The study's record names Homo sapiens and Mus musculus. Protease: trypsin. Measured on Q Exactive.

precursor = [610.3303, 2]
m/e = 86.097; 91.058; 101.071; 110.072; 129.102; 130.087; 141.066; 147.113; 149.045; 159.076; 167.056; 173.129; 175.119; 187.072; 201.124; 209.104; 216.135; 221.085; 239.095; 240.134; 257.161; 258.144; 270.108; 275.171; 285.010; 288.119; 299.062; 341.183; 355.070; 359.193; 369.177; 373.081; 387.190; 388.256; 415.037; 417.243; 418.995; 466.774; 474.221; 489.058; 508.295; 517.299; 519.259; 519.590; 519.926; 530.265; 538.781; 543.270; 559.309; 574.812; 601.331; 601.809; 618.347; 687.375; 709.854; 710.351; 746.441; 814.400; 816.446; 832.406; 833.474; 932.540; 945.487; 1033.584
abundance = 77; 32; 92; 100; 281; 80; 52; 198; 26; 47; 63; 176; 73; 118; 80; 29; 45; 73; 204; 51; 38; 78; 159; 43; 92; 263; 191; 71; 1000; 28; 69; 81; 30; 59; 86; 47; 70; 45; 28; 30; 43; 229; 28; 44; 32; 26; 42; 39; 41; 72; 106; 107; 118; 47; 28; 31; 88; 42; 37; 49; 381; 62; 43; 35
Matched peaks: Imm-L/I 86.097, Imm-Q 101.071, y1-H2O 129.102, y1-NH3 130.087, y1 147.113, a2 159.076, int TV-CO 173.129, b2 187.072, int TV 201.124, int SK 216.135, y2-H2O 257.161, y2-NH3 258.144, b3-H2O 270.108, y2 275.171, b3 288.119, a4 359.193, b4-H2O 369.177, b4 387.190, y3 388.256, y7++ 417.243, y8++ 466.774, b5 474.221, y9-H2O++ 508.295, y4 517.299, y10++ 574.812, precursor-H2O++ 601.331, y5 618.347, y6 746.441, b8-H2O 814.400, y7-NH3 816.446, b8 832.406, y7 833.474, y8 932.540, b9 945.487, y9 1033.584
Candidate: ADTVSKTELQK, secure, 99%
Share of listed intensity explained: 55%
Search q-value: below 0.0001
Protein: Septin-10 (SEPTIN10, Q9P0V9)
Protein positions: 210-220
Measured neutral mass: 1218.646 Da
Residues whose order the peaks leave open: none